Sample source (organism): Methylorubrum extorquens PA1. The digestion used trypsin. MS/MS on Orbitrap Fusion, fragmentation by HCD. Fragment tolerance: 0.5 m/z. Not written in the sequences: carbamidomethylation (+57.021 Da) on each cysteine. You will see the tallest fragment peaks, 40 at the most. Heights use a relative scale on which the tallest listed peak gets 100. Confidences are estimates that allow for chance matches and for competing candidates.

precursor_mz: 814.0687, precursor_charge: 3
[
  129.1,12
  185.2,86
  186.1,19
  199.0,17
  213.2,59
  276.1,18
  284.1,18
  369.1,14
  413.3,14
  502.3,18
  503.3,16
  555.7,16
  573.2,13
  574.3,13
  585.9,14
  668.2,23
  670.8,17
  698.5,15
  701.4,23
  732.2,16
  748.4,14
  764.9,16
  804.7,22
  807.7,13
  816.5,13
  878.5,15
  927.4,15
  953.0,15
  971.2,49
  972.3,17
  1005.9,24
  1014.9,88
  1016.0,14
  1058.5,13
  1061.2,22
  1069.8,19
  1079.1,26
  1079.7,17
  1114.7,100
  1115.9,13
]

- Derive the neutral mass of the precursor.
  Using (m/z − 1.00728) × 3, the mass is 2439.184 Da.

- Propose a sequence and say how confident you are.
  VLAESGGATFTAYDQIDKAPEEK
Estimated probability: 99%
Other possibilities: none

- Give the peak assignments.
  276.1 = y2 +EK, 502.3 = y4 +PE, 573.2 = y5 +A, 701.4 = y6 +K, 816.5 = y7 +D, 668.2 = y11^2+, 878.5 = y15^2+, 971.2 = y18^2+ +GGA, 1014.9 = y19^2+ +S, 1079.1 = y20^2+ +E, 1114.7 = y21^2+ +A, 213.2 = b2 +VL, 284.1 = b3 +A, 413.3 = b4 +E, 129.1 = y1-18, 185.2 = a2

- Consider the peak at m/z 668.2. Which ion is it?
  mz=668.2; ion=y11^2+; description=the last 11 residues (YDQIDKAPEEK), charge 2+

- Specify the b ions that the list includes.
  b2, b3 and b4.